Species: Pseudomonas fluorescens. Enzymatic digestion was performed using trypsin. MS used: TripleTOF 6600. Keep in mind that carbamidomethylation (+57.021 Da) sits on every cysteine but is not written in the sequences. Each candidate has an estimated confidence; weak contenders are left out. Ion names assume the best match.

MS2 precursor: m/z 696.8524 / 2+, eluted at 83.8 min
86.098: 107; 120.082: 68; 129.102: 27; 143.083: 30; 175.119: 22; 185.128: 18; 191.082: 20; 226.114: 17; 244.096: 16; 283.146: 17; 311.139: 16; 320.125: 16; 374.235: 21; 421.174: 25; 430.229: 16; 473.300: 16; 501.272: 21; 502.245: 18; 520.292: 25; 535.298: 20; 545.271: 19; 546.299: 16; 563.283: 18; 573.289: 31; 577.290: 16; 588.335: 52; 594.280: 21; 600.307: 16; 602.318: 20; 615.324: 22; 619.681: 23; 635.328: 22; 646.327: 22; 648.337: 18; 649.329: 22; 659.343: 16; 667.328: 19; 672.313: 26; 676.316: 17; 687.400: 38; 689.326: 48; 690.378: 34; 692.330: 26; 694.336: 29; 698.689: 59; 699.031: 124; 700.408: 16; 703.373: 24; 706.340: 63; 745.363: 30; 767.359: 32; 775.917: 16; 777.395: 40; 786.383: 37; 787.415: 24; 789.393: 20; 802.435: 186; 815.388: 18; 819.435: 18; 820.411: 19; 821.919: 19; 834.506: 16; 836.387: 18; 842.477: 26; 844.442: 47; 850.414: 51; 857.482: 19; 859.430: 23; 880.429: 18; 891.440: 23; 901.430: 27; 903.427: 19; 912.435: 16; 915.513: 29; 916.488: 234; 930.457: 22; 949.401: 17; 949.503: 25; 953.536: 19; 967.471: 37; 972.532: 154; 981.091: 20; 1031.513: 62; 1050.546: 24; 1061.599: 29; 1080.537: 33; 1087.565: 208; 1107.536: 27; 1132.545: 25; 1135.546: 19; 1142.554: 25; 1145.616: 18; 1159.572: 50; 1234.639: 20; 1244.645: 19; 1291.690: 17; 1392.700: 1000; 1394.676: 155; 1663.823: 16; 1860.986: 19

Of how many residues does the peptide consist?
Its length is 14 residues.

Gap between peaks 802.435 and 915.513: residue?
The match is leucine or isoleucine (L/I): gap 113.078, residue mass 113.084.

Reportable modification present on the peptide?
No, none to report.

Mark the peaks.
374.235 → y4
473.300 → y5
588.335 → y6
687.400 → y7
802.435 → y8
915.513 → y9
972.532 → y10
1087.565 → y11
1234.639 → y12
646.327 → y13++
421.174 → b4
1132.545 → b11
129.102 → y1-H2O
1392.700 → p
320.125 → internal GFD
86.098 → immonium L/I
120.082 → immonium F

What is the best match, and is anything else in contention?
{"TGFDGLDVDVLGGK": 0.99}

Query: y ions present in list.
y4, y5, y6, y7, y8, y9, y10, y11, y12 and y13.

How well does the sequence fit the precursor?
The calculated value is m/z 696.8539, and the resulting error is -2.2 ppm.

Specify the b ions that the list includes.
b4 and b11.

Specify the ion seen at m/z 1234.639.
Assignment for m/z 1234.639: y12, i.e. the last 12 residues (FDGLDVDVLGGK), charge 1+.